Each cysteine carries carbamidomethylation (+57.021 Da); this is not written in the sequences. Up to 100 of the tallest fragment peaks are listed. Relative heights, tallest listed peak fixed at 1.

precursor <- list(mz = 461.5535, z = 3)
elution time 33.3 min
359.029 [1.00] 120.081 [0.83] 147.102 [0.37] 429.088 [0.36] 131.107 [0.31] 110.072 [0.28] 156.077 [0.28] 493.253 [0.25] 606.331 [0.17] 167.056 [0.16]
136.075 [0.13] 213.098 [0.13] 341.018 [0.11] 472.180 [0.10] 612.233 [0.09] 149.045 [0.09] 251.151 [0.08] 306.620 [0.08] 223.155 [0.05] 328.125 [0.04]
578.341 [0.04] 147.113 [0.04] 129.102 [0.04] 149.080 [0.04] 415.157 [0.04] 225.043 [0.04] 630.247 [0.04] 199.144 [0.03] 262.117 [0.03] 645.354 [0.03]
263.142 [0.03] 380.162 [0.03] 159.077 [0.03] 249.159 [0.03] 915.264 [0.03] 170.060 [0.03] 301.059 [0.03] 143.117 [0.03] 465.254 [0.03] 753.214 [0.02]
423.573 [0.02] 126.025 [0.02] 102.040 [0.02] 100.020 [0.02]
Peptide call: HLNAGIFGTGSDGH
Confidence: firm, 99%
PTMs: none | Chemical formula: C59H87N19O20 | Monoisotopic mass: 1381.6375 Da | Precursor error: +0.9 ppm | Bond coverage: 9 of 13 | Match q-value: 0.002 | Protein match: Phenylalanine ammonia-lyase (PAL, P14717) | Position in protein: 123-136 | Observed mass: 1381.639 Da | Residues whose order the peaks leave open: H1-L2, N3-G5, G8-T9
Interpreted peaks:
110.07	immonium H
120.08	immonium F
156.08	y1
159.08	int(GT)
213.10	y2
223.16	a2
251.15	b2
306.62	y7-H2O++
328.13	y3
415.16	y4
465.25	a5
472.18	y5
493.25	b5
578.34	a6
606.33	b6
612.23	y7-H2O
630.25	y7

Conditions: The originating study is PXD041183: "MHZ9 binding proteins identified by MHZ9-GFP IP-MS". The sample comes from Oryza sativa. The study identifies proteins that bind the rice protein MHZ9 by immunoprecipitation and mass spectrometry. Ethylene-treated etiolated seedlings expressing GFP-MHZ9 were to be compared with wild-type seedlings as negative control. The sample: material: etiolated seedlings; treatment: ethylene; dose: 10 μL/L; time: 8 h ethylene, 2-day-old seedlings; extract: GFP-Trap immunoprecipitation. The digestion used trypsin. Instrument of acquisition: Q Exactive.